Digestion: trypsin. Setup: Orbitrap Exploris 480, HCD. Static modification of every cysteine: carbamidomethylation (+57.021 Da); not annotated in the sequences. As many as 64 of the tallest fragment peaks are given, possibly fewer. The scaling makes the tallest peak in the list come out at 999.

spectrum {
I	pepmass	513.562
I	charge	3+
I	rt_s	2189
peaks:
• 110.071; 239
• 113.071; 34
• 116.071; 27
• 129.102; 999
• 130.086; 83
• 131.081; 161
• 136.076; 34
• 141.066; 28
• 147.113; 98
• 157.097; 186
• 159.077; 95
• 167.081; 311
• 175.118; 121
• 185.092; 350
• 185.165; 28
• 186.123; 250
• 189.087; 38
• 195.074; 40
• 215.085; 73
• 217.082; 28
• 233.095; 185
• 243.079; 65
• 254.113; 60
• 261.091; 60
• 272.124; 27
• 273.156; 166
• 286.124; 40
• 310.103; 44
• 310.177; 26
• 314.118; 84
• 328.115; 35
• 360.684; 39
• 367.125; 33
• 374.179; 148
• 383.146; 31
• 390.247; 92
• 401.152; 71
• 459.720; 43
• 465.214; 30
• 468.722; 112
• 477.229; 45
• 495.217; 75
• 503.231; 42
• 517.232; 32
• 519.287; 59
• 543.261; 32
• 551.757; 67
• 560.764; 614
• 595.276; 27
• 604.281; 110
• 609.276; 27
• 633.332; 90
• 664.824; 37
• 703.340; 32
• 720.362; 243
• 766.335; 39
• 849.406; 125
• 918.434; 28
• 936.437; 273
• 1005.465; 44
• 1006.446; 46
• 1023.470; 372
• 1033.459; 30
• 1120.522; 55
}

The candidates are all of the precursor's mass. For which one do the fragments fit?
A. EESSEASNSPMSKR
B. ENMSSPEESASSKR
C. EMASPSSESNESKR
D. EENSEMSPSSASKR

Choice C, EMASPSSESNESKR. Matched b and y ions by option: 2 for A, 2 for B, 14 for C and 2 for D.

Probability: 99%
Explained peaks: y10²⁺ at 560.76 | y9 at 1023.47 | int SP at 185.09 | int SP-H2O at 167.08 | y8 at 936.44 | y6 at 720.36 | int SP-CO at 157.10 | a2 at 233.10 | int AS-CO at 131.08 | y7 at 849.41 | y1 at 175.12 | y8²⁺ at 468.72 | y11²⁺ at 604.28 | int AS at 159.08 | y3 at 390.25 | y5 at 633.33 | b3-H2O at 314.12 | b4-H2O at 401.15 | y10-H2O²⁺ at 551.76 | b2-H2O at 243.08 | int SPS-H2O at 254.11 | b2 at 261.09 | y4 at 519.29 | y10 at 1120.52 | y9-NH3 at 1006.45 | y9-H2O at 1005.47 | y8-H2O²⁺ at 459.72 | y9-H2O²⁺ at 503.23 | y6²⁺ at 360.68 | int SE-CO at 189.09 | y6-NH3 at 703.34 | y8-H2O at 918.43 | int SE at 217.08 | int AS-H2O at 141.07 | int SPS at 272.12 | y11-H2O²⁺ at 595.28